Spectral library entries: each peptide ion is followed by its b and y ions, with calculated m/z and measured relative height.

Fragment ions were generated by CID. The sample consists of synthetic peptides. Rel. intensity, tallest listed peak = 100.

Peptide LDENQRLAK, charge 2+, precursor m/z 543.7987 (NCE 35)
pk 218.1499 5 "y2"
pk 229.1183 7 "b2"
pk 244.1712 1 "y4^2+"
pk 331.2340 4 "y3"
pk 358.1609 2 "b3"
pk 365.2219 8 "y6^2+"
pk 378.6854 2 "b6^2+"
pk 429.7432 100 "y7^2+"
pk 435.2274 2 "b7^2+"
pk 470.7460 4 "b8^2+"
pk 472.2038 2 "b4"
pk 487.3351 37 "y4"
pk 615.3937 5 "y5"
pk 729.4366 11 "y6"
pk 756.3635 9 "b6"
pk 858.4792 7 "y7"
pk 869.4476 9 "b7"
pk 940.4847 32 "b8"
pk 973.5061 2 "y8"

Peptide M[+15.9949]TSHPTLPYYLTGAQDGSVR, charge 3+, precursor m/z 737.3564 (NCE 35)
pk 249.0903 1 "b2"
pk 267.1375 6 "y5^2+"
pk 274.1874 4 "y2"
pk 361.2194 10 "y3"
pk 395.1961 2 "y8^2+"
pk 418.2408 24 "y4"
pk 441.2129 2 "b8^2+"
pk 445.7200 9 "y9^2+"
pk 473.1813 4 "b4"
pk 502.2620 8 "y10^2+"
pk 522.7446 4 "b9^2+"
pk 533.2678 22 "y5"
pk 570.2341 4 "b5"
pk 583.7936 10 "y11^2+"
pk 604.2762 40 "b10^2+"
pk 660.8183 100 "b11^2+"
pk 661.3264 5 "y6"
pk 665.3253 12 "y12^2+"
pk 671.2817 6 "b6"
pk 711.3421 74 "b12^2+"
pk 713.8517 18 "y13^2+"
pk 732.3635 11 "y7"
pk 739.8528 2 "b13^2+"
pk 770.3937 2 "y14^2+"
pk 775.3714 44 "b14^2+"
pk 784.3658 15 "b7"
pk 789.3849 77 "y8"
pk 820.9175 1 "y15^2+"
pk 839.4007 34 "b15^2+"
pk 869.4440 6 "y16^2+"
pk 881.4186 2 "b8"
pk 890.4326 35 "y9"
pk 896.9142 34 "b16^2+"
pk 925.4249 24 "b17^2+"
pk 937.9734 19 "y17^2+"
pk 968.9409 16 "b18^2+"
pk 981.4894 2 "y18^2+"
pk 1003.5167 9 "y10"
pk 1018.4751 16 "b19^2+"
pk 1032.0133 2 "y19^2+"
pk 1044.4819 14 "b9"
pk 1166.5801 1 "y11"
pk 1207.5452 14 "b10"
pk 1320.6293 6 "b11"

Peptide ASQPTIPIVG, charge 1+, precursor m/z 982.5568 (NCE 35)
pk 385.2445 29 "y4"
pk 498.3286 2 "y5"
pk 598.3195 100 "b6"
pk 599.3763 2 "y6"
pk 695.3723 2 "b7"
pk 696.4291 26 "y7"
pk 808.4564 15 "b8"
pk 824.4876 5 "y8"
pk 907.5247 56 "b9"

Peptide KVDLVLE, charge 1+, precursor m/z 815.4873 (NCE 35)
pk 261.1445 1 "y2"
pk 343.1976 8 "b3"
pk 456.2816 12 "b4"
pk 473.2970 2 "y4"
pk 555.3501 74 "b5"
pk 588.3239 2 "y5"
pk 668.4341 100 "b6"
pk 687.3923 3 "y6"